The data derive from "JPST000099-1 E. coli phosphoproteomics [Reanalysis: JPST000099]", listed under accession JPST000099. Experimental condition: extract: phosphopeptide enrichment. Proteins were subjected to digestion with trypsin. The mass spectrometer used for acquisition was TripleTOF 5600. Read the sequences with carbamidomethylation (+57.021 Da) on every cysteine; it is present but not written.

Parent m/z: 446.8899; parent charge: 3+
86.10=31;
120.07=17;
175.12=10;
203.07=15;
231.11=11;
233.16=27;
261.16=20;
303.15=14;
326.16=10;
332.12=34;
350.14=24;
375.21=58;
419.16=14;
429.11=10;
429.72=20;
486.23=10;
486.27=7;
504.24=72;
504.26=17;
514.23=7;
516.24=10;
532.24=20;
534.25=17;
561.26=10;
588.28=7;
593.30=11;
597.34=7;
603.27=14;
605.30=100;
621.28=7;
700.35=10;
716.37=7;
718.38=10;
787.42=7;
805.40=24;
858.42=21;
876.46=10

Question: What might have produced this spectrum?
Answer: DSFLASLTEAER
Reliability: very strong, 99%

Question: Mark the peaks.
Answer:
86.10 → L/I immonium
175.12 → y1
203.07 → b2
261.16 → internal FL
303.15 → y5 2+
332.12 → b3-H2O
350.14 → b3
375.21 → y3
429.72 → y8-H2O 2+
486.23 → y4-H2O
486.27 → y9-H2O 2+
504.24 → y4
516.24 → b5-H2O
534.25 → b5
588.28 → y5-NH3
593.30 → a6
603.27 → b6-H2O
605.30 → y5
621.28 → b6
700.35 → y6-H2O
716.37 → b7-H2O
718.38 → y6
787.42 → y7-H2O
805.40 → y7
858.42 → y8-H2O
876.46 → y8

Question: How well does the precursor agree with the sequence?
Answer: The calculated m/z equals 446.8894; accordingly, the error equals +1.2 ppm.

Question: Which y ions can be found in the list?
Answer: y1, y3, y4, y5, y6, y7 and y8.

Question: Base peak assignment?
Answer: m/z 605.30: y5, the last 5 residues (TEAER), charge 1+.

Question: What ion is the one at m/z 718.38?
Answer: m/z 718.38 is due to y6, that is, the last 6 residues (LTEAER), charge 1+.